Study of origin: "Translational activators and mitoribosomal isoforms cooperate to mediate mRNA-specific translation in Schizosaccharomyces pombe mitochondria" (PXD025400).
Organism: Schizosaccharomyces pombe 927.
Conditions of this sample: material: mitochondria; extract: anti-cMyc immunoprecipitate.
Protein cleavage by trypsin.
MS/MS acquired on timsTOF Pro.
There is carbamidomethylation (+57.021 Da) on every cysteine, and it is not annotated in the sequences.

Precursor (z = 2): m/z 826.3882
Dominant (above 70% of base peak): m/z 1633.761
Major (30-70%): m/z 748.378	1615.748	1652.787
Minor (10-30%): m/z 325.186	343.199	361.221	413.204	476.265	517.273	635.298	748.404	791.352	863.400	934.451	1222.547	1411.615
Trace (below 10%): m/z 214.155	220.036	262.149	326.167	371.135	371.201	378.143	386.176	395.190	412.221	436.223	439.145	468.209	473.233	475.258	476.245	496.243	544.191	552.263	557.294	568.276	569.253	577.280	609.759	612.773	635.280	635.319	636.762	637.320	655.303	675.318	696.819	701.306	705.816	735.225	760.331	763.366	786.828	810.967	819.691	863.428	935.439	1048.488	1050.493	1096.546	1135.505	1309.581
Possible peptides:
1. QLTSSSNADLCNVSR (confidence 0.99)
Mass error: -0.8 ppm
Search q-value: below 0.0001
Observed mass: 1650.762 Da
Order not shown by the fragments: Q1-L2, S14-R15
Peak labels: 748.378 is y6; 863.400 is y7; 343.199 is b3; 635.298 is y5; 1222.547 is y11; 325.186 is b3-H2O; 413.204 is b4-NH3; 361.221 is y3; 934.451 is y8; 705.816 is y13²⁺; 1048.488 is y9; 696.819 is y13-H2O²⁺; 701.306 is b7-NH3; 412.221 is b4-H2O; 1135.505 is y10; 475.258 is y4; 326.167 is b3-NH3; 262.149 is y2; 655.303 is y12²⁺; 214.155 is a2; 1309.581 is y12